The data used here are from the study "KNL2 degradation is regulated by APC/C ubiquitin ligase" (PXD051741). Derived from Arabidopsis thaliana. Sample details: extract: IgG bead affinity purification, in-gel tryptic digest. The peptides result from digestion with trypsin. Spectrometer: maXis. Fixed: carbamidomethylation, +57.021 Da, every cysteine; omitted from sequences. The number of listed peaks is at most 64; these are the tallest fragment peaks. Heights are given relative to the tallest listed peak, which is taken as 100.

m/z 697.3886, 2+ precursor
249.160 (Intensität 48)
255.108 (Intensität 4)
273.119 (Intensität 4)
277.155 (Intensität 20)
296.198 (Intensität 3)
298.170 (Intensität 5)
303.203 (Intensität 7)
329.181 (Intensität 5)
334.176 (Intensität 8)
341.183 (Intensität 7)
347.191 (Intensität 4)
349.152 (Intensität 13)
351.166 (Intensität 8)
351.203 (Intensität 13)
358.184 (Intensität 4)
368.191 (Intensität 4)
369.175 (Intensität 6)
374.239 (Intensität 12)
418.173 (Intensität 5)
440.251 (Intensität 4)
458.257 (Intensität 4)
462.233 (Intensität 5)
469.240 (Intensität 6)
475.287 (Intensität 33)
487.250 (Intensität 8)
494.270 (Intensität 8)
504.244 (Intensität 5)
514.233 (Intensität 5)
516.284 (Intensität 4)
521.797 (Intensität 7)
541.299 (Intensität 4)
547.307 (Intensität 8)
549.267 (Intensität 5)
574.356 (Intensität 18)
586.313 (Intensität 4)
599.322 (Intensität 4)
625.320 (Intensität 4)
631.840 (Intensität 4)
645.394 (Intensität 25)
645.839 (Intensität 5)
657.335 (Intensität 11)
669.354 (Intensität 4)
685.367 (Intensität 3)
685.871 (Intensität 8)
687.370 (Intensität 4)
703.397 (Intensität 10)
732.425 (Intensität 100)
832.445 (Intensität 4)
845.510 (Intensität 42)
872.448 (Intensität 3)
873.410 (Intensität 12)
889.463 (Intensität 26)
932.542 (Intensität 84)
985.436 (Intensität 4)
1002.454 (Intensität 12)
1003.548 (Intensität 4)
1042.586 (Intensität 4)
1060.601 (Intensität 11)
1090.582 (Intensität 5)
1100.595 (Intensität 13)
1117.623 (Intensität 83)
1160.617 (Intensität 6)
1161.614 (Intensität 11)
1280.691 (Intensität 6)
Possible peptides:
#1 LYGQSISAVTAGVK, probability 99%
PTMs: none; Cleavages seen: 11 of 13
Fragment matches: 249.160 = a2+ | 255.108 = int. GQS-H2O | 273.119 = int. GQS | 277.155 = b2+ | 303.203 = y3+ | 329.181 = int. QSI | 334.176 = b3+ | 349.152 = int. YGQ | 374.239 = y4+ | 458.257 = y5-NH3+ | 462.233 = b4+ | 475.287 = y5+ | 521.797 = y11-H2O++ | 549.267 = b5+ | 574.356 = y6+ | 631.840 = y13-H2O++ | 645.394 = y7+ | 732.425 = y8+ | 845.510 = y9+ | 932.542 = y10+ | 1042.586 = y11-H2O+ | 1060.601 = y11+ | 1100.595 = y12-NH3+ | 1117.623 = y12+ | 1280.691 = y13+